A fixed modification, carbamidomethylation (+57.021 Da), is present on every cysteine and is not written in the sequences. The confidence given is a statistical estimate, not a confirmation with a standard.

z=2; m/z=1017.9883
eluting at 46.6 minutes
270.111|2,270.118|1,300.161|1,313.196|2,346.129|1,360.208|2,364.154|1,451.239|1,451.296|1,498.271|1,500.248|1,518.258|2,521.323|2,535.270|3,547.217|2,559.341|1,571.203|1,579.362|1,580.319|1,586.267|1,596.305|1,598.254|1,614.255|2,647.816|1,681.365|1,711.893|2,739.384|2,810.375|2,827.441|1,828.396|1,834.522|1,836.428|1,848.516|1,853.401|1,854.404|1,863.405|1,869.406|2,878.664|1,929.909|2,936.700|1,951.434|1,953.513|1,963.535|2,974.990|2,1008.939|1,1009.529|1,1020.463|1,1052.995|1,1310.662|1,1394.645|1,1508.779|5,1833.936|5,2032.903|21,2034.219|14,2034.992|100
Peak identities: b3 = 364.154, y4 = 521.323, b5 = 614.255, b7-18 = 810.375, b7 = 828.396, y14^2 = 836.428, y8 = 963.535, y13 = 1508.779, prec = 2034.992
Match: AEYYSITDEEALEAFKR 90%
Mods: none | Formula: C91H135N21O32 | Calculated mass: 2033.9582 Da | Precursor error: +1.9 ppm

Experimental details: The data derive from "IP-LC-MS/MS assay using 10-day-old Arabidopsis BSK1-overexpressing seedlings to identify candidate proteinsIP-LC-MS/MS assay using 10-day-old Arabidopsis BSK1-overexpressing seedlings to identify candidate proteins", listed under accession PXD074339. The sample material stems from Arabidopsis thaliana. Experimental condition: material: seedlings; time: 10 days; extract: anti-GFP immunoprecipitation. The digesting enzyme was trypsin. Spectra were acquired by CID fragmentation; the instrument was timsTOF Pro.